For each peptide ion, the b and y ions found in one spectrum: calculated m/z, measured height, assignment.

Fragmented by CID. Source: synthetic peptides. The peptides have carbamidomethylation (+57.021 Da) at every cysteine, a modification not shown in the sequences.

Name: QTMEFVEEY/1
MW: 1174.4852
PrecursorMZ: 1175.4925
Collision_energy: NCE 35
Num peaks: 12
361.154 5 b3
440.166 17 y3
490.197 55 b4
539.235 28 y4
637.265 132 b5
686.303 107 y5
736.333 351 b6
815.346 81 y6
865.376 396 b7
946.386 94 y7
994.419 999 b8
1047.434 7 y8

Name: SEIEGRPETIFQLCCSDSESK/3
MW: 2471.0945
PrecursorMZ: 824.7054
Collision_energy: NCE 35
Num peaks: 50
234.145 17 y2
283.127 6 y5 2+
330.166 20 b3
363.187 41 y3
385.196 22 b7 2+
406.658 26 y7 2+
449.717 22 b8 2+
450.219 126 y4
459.209 50 b4
486.673 178 y8 2+
500.241 11 b9 2+
516.230 13 b5
543.216 212 y9 2+
556.783 127 b10 2+
565.246 220 y5
607.245 110 y10 2+
630.317 231 b11 2+
652.278 226 y6
672.331 178 b6
680.779 433 y11 2+
694.346 787 b12 2+
737.321 144 y12 2+
750.888 999 b13 2+
769.384 60 b7
812.309 457 y7
830.904 16 b14 2+
852.366 13 y14 2+
898.427 80 b8
900.893 135 y15 2+
910.919 195 b15 2+
954.435 161 b16 2+
972.340 770 y8
999.474 139 b9
1007.454 280 y17 2+
1011.948 88 b17 2+
1055.464 152 b18 2+
1071.975 96 y18 2+
1085.424 482 y9
1112.558 376 b10
1119.986 629 b19 2+
1128.517 424 y19 2+
1163.502 270 b20 2+
1213.482 135 y10
1259.627 166 b11
1360.551 103 y11
1387.685 154 b12
1473.635 13 y12
1500.769 70 b13
1574.682 6 y13
1660.800 2 b14

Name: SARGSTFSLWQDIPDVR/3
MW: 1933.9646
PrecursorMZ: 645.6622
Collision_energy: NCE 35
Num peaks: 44
186.603 2 b4 2+
195.111 1 y3 2+
230.119 4 b5 2+
243.637 17 y4 2+
274.187 188 y2
300.179 12 y5 2+
315.178 57 b3
354.177 5 b7 2+
372.199 14 b4
389.214 36 y3
397.693 8 b8 2+
421.722 100 y7 2+
454.235 50 b9 2+
459.231 23 b5
486.267 972 y4
514.762 280 y8 2+
547.275 314 b10 2+
560.279 43 b6
571.304 59 y9 2+
599.351 175 y5
611.304 252 b11 2+
614.820 70 y10 2+
668.818 201 b12 2+
688.354 7 y11 2+
707.347 250 b7
714.378 467 y6
725.360 999 b13 2+
773.886 58 b14 2+
782.394 11 y13 2+
794.379 60 b8
810.904 22 y14 2+
831.400 118 b15 2+
842.437 307 y7
880.934 183 b16 2+
907.463 302 b9
924.474 13 y16 2+
1028.516 76 y8
1093.542 93 b10
1141.600 4 y9
1221.601 4 b11
1228.632 1 y10
1336.628 13 b12
1449.712 5 b13
1476.748 1 y12